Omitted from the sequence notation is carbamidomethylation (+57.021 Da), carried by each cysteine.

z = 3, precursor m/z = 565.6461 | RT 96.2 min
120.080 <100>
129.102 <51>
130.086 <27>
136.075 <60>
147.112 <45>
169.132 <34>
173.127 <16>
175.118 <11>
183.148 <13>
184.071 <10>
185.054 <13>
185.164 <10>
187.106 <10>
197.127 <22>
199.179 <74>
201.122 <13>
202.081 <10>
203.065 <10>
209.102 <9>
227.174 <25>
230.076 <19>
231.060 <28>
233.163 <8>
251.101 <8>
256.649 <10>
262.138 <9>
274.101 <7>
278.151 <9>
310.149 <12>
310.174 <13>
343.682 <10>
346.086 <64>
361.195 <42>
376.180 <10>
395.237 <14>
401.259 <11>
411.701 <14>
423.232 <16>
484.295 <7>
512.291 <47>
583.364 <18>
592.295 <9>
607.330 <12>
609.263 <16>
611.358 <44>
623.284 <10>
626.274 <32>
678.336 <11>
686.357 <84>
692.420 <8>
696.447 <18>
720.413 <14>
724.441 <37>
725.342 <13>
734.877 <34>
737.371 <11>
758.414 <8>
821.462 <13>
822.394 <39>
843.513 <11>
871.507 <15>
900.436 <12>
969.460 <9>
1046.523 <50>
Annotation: y1 +K (147.112) | y5 (609.263) | y9 (1046.523) | y10(2+) +H (592.295) | y12(2+) +TA (678.336) | y13(2+) +L (734.877) | b2 +LL (227.174) | y1-H2O (129.102) | y1-NH3 (130.086) | a2 (199.179) | internal TAH (310.149) | internal LTAH (423.232)
Shortlist:
* LLLTAHPNLLSCNTK	0.90
Elemental formula: C74H127N21O22S | Theoretical neutral mass: 1693.9185 Da | Explained intensity: 26% | Cleavages seen: 6 of 14 | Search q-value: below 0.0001 | Protein match: Ankyrin repeat and sterile alpha motif domain containing 1A (ANKS1A, A0A671Y5D4) | Residues: 215-229 | Organism: Sparus aurata

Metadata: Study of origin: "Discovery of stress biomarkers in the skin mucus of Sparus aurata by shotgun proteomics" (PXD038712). The biological material was derived from Sparus aurata. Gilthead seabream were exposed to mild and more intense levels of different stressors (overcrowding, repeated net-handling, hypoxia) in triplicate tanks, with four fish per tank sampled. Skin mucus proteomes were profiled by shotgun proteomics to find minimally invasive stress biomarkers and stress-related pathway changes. The sample: material: skin mucus; treatment: hypoxia. Protein digestion was performed with trypsin. Which instrument? Q Exactive.